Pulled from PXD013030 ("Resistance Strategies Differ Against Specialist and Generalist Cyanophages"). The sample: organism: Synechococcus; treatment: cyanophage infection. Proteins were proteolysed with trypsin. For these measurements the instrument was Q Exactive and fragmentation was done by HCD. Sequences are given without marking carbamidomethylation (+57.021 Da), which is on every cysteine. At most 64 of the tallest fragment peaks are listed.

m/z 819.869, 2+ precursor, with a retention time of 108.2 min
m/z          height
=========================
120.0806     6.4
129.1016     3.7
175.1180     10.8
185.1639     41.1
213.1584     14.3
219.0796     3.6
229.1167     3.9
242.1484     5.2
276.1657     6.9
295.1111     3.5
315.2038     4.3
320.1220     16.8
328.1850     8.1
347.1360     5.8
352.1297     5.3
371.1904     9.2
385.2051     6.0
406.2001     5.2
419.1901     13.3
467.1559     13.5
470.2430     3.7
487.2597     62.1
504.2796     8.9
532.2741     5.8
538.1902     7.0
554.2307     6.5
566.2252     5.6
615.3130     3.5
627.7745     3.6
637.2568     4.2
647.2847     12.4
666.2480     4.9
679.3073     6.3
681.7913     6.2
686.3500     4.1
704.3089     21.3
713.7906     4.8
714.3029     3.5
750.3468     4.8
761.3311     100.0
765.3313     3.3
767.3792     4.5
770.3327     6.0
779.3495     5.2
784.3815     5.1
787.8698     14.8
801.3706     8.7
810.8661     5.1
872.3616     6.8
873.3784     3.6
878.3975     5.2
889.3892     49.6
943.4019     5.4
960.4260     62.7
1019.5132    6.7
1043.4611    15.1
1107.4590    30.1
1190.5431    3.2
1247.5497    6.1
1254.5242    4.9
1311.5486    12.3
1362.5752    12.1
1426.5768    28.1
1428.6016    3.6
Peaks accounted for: 120.0806 is immonium F, 185.1639 is a2, 213.1584 is b2, 219.0796 is internal-M(+15.99)A, 229.1167 is internal-ID, 276.1657 is y2, 295.1111 is internal-FM(+15.99), 320.1220 is internal-DGF, 328.1850 is b3, 347.1360 is internal-M(+15.99)AQ, 352.1297 is internal-GFM(+15.99), 385.2051 is b4, 467.1559 is internal-DGFM(+15.99), 487.2597 is y4, 504.2796 is a5, 532.2741 is b5, 554.2307 is y10++, 615.3130 is b6-CH4SO, 647.2847 is y5, 679.3073 is b6, 681.7913 is y13-CH4SO++, 686.3500 is b7-CH4SO, 704.3089 is y6, 713.7906 is y13++, 750.3468 is b7, 761.3311 is y7, 770.3327 is y14++, 787.8698 is parent-CH4SO++, 810.8661 is parent-H2O++, 872.3616 is y8-NH3, 878.3975 is b8, 889.3892 is y8, 943.4019 is y9-NH3, 960.4260 is y9, 1043.4611 is y10-CH4SO, 1107.4590 is y10, 1247.5497 is y12-CH4SO, 1254.5242 is y11, 1311.5486 is y12, 1362.5752 is y13-CH4SO, 1426.5768 is y13
Proposed peptides:
1) VIDGFM(+15.99)AQGGCPNSR(+14.02) 0.60
Measured neutral mass: 1637.723 Da